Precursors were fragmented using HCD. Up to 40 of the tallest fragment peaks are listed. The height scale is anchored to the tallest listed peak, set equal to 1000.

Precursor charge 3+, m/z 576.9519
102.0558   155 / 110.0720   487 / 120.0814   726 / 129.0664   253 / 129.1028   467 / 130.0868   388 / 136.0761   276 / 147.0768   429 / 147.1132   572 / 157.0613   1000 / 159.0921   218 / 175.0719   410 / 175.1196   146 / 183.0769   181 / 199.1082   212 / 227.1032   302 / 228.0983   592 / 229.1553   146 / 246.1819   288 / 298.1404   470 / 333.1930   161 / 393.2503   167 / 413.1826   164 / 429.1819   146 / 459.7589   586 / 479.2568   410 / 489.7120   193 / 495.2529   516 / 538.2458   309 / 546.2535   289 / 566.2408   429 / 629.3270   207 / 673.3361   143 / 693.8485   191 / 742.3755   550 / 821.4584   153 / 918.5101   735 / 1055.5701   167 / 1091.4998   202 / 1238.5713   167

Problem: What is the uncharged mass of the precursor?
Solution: In daltons, 1727.834, from (m/z − 1.00728) × 3.

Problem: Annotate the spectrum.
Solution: imm. E (102.0558) | imm. H (110.0720) | imm. F (120.0814) | y1-H2O (129.1028) | y1-NH3 (130.0868) | a2 (147.0768) | y1 (147.1132) | b2-H2O (157.0613) | imm. W (159.0921) | b2 (175.0719) | internal PE-CO (199.1082) | internal PE (227.1032) | b3-H2O (228.0983) | y2-NH3 (229.1553) | y2 (246.1819) | internal APE (298.1404) | y3 (393.2503) | internal PWE (413.1826) | internal PEAM (429.1819) | y7 2+ (459.7589) | y12 3+ (495.2529) | internal PEAMH (566.2408) | y10 2+ (629.3270) | internal PWELF (673.3361) | y11 2+ (693.8485) | y12 2+ (742.3755) | y6 (821.4584) | y7 (918.5101) | y8 (1055.5701)

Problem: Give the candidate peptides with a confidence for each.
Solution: SSAPEAMHPWELFVK
Estimated confidence: 0.99
Other candidates: none close